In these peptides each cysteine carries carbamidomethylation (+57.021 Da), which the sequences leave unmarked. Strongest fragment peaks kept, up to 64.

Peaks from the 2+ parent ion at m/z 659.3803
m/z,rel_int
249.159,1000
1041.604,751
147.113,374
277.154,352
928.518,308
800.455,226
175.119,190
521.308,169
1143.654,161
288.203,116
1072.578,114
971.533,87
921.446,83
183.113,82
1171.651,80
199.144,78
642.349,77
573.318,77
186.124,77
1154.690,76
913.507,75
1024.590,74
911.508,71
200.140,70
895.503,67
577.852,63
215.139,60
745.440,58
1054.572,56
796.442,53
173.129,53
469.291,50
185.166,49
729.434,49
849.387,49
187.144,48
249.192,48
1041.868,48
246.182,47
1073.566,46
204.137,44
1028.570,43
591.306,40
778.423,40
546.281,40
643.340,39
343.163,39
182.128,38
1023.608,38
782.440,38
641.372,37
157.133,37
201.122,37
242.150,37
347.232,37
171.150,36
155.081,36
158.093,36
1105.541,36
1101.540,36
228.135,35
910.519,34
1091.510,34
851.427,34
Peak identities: y1+ at 147.113, internal-TV-CO at 173.129, internal-TV-H2O at 183.113, internal-TV at 201.122, internal-LQ at 242.150, y2+ at 246.182, a2+ at 249.159, b2+ at 277.154, y3+ at 347.232, internal-LQAR at 469.291, y9++ at 521.308, y5+ at 573.318, y10++ at 577.852, y6+ at 729.434, b6+ at 745.440, y7-H2O+ at 782.440, y7+ at 800.455, y8-H2O+ at 910.519, y8-NH3+ at 911.508, y8+ at 928.518, b8+ at 971.533, y9-H2O+ at 1023.608, y9-NH3+ at 1024.590, y9+ at 1041.604, b9-H2O+ at 1054.572, b9+ at 1072.578, a10+ at 1143.654, y10+ at 1154.690, b10+ at 1171.651
Candidates:
1. YILQARPETVK (prob. 99%)
Molecular formula: C60H100N16O17; Calculated mass: 1316.7452 Da; Precursor mass error: +0.6 ppm; Share of listed intensity explained: 71%; Cleavages seen: 9 of 10; Termini: one end was not made by the enzyme; Order not shown by the fragments: P7-E8

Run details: Sampled organism(s): Cupriavidus metallidurans CH34. Conditions of this sample: medium: Tris-buffered mineral salt medium with sodium gluconate. The digesting enzyme was trypsin. Instrument used: Orbitrap Exploris 480. Fragmentation used: HCD.